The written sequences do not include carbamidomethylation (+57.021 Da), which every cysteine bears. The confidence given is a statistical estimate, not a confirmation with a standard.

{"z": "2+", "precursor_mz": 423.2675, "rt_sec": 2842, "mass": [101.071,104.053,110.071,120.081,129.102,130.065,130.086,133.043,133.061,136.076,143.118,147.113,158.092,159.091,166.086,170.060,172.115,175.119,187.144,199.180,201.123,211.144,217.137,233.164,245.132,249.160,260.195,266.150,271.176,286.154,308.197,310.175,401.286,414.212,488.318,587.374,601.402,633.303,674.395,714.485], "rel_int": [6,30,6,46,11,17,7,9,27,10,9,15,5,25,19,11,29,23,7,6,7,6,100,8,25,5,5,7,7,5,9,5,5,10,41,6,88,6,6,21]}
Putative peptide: MLLSLLR
Certainty: 95%
Modifications: none; Elemental formula: C38H72N10O9S; Theoretical neutral mass: 844.5204 Da; Error: +0.0 ppm; Explained intensity: 51%
Assigned peaks: 175.119 = y1, 401.286 = y3, 488.318 = y4, 601.402 = y5, 714.485 = y6, 245.132 = b2, 158.092 = y1-NH3, 271.176 = y2-NH3, 217.137 = a2, 201.123 = int(LS), 104.053 = immonium M

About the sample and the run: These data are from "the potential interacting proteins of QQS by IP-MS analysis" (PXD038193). Material from Arabidopsis thaliana was analysed. The study looks for proteins that interact with QQS in Arabidopsis anthers at flower stages 12-15. Anthers from plants overexpressing tagged QQS (35S:QQS-Flag or 35S:QQS-GFP) and from wild type were immunoprecipitated with anti-FLAG or anti-GFP and analysed by MS. Wild type serves as the background control for each tag. Conditions of this sample: material: anthers; time: flower stage 12-15; genotype: QQS overexpression (35S:QQS-Flag); extract: anti-FLAG immunoprecipitation. Enzymatic digestion was performed using trypsin. Tandem mass spectra were obtained on LTQ by means of HCD fragmentation.